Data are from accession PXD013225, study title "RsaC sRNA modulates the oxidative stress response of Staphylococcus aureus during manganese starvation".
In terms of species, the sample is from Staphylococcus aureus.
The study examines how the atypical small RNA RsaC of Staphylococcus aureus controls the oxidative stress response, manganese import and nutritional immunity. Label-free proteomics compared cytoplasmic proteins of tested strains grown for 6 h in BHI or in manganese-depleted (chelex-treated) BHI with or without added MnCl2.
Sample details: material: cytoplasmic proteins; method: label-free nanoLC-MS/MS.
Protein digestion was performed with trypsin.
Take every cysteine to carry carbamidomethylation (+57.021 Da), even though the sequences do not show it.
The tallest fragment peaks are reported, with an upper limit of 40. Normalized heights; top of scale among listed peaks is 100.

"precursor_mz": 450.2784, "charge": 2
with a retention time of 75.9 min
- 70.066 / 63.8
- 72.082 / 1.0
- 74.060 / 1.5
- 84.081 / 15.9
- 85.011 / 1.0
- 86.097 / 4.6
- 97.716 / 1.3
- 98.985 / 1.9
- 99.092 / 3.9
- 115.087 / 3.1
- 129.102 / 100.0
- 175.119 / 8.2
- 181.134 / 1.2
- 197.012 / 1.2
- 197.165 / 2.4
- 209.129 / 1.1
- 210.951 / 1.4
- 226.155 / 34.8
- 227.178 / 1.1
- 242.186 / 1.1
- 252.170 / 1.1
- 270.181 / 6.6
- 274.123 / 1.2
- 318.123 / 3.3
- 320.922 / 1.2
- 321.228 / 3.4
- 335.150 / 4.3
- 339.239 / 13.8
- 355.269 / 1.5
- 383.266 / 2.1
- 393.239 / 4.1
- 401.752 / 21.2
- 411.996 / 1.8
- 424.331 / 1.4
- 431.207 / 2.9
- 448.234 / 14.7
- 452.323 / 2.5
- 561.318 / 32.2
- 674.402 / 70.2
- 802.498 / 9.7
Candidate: PKLILCR
Conf.: 99%
PTMs: only the fixed ones | Calculated monoisotopic mass: 898.5422 Da | Share of listed intensity explained: 70% | Protein: 2,3-bisphosphoglycerate-dependent phosphoglycerate mutase (gpmA, P65708) | Organism: Staphylococcus aureus | Order taken from the database: none
What each peak is: [(674.402, "y5"), (70.066, "imm P"), (226.155, "b2"), (561.318, "y4"), (401.752, "y6²⁺"), (84.081, "imm K-NH3"), (448.234, "y3"), (339.239, "b3"), (802.498, "y6"), (175.119, "y1"), (86.097, "imm L/I"), (335.150, "y2"), (393.239, "y6-NH3²⁺"), (321.228, "b3-H2O"), (318.123, "y2-NH3"), (431.207, "y3-NH3"), (452.323, "b4"), (355.269, "int KLI"), (424.331, "a4"), (274.123, "int LC"), (227.178, "int LI"), (209.129, "b2-NH3"), (242.186, "int KL")]